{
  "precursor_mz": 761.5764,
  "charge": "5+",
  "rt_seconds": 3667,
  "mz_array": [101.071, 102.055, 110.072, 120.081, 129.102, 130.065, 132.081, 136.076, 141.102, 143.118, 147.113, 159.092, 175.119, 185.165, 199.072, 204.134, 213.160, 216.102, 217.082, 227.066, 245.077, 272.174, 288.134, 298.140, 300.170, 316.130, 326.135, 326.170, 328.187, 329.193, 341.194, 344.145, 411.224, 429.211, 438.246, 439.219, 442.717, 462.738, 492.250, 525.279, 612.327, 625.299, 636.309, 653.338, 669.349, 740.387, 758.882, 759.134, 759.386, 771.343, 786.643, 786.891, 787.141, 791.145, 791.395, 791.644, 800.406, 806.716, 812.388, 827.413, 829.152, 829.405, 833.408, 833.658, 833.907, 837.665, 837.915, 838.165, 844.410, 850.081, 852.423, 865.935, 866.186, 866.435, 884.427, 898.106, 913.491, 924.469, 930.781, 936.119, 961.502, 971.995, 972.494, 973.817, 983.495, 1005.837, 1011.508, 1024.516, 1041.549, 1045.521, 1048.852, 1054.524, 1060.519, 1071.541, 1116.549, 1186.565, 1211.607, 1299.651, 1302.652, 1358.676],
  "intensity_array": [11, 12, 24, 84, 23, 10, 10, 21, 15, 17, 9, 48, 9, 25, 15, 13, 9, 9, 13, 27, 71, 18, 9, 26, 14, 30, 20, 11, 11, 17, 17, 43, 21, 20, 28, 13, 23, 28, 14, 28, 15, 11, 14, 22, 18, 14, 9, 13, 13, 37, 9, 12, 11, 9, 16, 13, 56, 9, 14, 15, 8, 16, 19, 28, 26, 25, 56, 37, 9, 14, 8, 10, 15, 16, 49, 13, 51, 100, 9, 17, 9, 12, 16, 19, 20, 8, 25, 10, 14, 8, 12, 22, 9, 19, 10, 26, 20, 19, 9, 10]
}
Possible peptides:
1. EDVIWELLNHAQEHFGKDKPDNFQLFQSPHGK - 99%
Mods: none; Calculated mass: 3802.8492 Da; Explained intensity: 42%; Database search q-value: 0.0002; Measured neutral mass: 3802.846 Da
Interpreted peaks:
- 120.081: imm F
- 245.077: b2
- 800.406: y7
- 913.491: y8
- 159.092: imm W
- 344.145: b3
- 438.246: y4
- 525.279: y5
- 227.066: b2-18
- 1011.508: y26(3+)
- 110.072: imm H
- 129.102: y1-18
- 653.338: y6
- 1054.524: y27(3+)
- 326.135: b3-18
- 429.211: int. IWE
- 973.817: y25(3+)
- 936.119: y24(3+)
- 341.194: y3
- 972.494: y17(2+) isotope
- 636.309: y6-17
- 1041.549: y9
- 898.106: y23(3+)
- 439.219: b4-18
- 217.082: a2
- 204.134: y2
- 971.995: y17(2+)
- 102.055: a1
- 328.187: int. DVI
- 101.071: imm Q
- 625.299: b5-18
- 1024.516: y9-17
- 1116.549: y28(3+)
- 1302.652: y11
- 147.113: y1
- 1045.521: y18(2+)
- 852.423: y22(3+)
Probable co-eluting peptide: THFSPSNIVLDFPSAGPGPWR (3+), giving y1 175.119, y5 612.327, y6 669.349, y7 740.387, b7 771.343, y8 827.413, b8 884.427, y9 924.469, b9 983.495, y10 1071.541, y11 1186.565, b11 1211.607, y12 1299.651, b12 1358.676

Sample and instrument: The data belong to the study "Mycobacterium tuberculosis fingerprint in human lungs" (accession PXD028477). The study covers Homo sapiens and Mycobacterium tuberculosis H37Rv. Conditions of this sample: material: exhaled breath condensate; extract: total protein, trypsin digest. Cleaved with trypsin. Note that the instrument was Q Exactive HF-X.